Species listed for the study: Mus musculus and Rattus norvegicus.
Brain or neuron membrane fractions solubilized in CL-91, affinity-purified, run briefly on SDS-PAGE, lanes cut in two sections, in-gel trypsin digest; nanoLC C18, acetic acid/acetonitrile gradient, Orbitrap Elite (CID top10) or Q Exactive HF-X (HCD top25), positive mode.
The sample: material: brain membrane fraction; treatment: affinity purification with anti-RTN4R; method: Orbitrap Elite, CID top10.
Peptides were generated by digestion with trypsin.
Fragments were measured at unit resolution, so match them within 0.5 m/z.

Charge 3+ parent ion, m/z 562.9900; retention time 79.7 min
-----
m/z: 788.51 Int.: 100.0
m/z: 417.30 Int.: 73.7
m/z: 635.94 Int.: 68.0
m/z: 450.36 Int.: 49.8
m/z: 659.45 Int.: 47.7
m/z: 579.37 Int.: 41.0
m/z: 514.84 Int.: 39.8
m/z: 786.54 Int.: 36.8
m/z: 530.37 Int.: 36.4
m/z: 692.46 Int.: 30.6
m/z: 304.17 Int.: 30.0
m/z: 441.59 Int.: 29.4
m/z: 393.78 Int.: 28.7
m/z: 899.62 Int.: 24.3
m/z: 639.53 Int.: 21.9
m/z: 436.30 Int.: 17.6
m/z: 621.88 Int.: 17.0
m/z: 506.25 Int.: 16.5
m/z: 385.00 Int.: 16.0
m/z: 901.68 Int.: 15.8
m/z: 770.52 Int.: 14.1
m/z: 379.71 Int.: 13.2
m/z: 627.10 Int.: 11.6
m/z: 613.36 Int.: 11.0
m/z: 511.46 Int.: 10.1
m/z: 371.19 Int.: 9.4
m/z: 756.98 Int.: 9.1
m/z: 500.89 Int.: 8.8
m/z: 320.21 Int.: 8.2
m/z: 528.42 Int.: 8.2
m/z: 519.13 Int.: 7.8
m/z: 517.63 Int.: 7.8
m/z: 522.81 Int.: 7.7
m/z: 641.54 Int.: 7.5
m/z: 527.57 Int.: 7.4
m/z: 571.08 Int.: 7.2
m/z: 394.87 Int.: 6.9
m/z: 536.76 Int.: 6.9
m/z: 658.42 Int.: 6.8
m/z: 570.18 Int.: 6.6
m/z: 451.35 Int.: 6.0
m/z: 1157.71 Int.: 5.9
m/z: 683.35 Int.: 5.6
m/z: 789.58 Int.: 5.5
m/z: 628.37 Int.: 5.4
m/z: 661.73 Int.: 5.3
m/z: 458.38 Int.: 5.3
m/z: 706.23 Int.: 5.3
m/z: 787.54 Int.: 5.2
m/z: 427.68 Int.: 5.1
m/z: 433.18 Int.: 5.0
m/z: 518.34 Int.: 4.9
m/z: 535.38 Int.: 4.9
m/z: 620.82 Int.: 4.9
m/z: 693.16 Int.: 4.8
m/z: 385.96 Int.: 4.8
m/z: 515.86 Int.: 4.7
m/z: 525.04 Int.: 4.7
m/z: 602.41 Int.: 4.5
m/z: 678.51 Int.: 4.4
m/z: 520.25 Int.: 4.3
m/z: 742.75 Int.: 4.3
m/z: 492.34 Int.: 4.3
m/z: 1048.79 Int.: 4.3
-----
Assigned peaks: y2 +ER 304.17, y3 +L 417.30, y4 +L 530.37, y5 +E 659.45, y6 +E 788.51, y7 +I 901.68, y8 +F 1048.79, y8++ 525.04, b4 511.46, b5 +Q 639.53, b5++ 320.21, b6 +F 786.54, b6++ 393.78, b7 +I 899.62, b7++ 450.36, b8++ +E 514.84, b9 +E 1157.71, b9++ 579.37, b10++ +L 635.94, b11++ +L 692.46, b12++ +E 756.98, y6-H2O 770.52, b6-H2O++ 385.00, b7-H2O++ 441.59, b10-H2O++ 627.10, y6 isotope 789.58
Peptide matches: {"LRLQQFIEELLER": "confident, 99%"}
Explained intensity: 74%; Bond coverage: 9 of 12; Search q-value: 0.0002